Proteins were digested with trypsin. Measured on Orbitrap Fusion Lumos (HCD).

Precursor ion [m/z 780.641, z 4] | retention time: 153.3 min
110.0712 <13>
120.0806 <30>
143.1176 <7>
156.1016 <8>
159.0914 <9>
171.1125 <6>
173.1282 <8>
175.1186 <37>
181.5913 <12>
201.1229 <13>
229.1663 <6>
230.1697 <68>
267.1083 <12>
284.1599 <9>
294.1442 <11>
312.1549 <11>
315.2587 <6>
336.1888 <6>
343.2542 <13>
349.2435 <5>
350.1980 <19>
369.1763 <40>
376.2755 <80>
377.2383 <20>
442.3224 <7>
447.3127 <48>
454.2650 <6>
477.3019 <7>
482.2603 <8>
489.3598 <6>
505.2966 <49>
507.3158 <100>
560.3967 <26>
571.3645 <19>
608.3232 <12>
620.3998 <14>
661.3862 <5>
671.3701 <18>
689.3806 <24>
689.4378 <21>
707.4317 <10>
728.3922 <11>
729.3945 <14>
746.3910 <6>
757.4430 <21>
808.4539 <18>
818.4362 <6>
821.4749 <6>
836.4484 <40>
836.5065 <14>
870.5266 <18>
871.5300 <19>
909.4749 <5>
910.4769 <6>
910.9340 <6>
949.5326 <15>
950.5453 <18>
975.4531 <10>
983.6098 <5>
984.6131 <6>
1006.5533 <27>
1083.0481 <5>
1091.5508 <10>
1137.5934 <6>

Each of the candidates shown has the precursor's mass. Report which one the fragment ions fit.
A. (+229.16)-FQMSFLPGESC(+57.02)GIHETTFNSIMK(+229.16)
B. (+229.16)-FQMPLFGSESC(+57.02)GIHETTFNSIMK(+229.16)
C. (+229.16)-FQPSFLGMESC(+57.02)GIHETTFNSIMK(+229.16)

C = (+229.16)-FQPSFLGMESC(+57.02)GIHETTFNSIMK(+229.16).

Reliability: high
Labelled peaks: 110.0712 = Imm-H, 120.0806 = Imm-F, 143.1176 = int(LG-28), 171.1125 = int(LG), 173.1282 = int(SI-28), 201.1229 = int(SI), 230.1697 = tag ion, 267.1083 = int(HE), 349.2435 = a1, 376.2755 = y1, 377.2383 = b1, 477.3019 = a2, 505.2966 = b2, 507.3158 = y2, 620.3998 = y3, 661.3862 = a4, 671.3701 = b4-18, 689.3806 = b4, 707.4317 = y4, 808.4539 = a5, 818.4362 = b5-18, 821.4749 = y5, 836.4484 = b5, 910.9340 = b14^2, 949.5326 = b6, 975.4531 = b15^2, 1006.5533 = b7, 1137.5934 = b8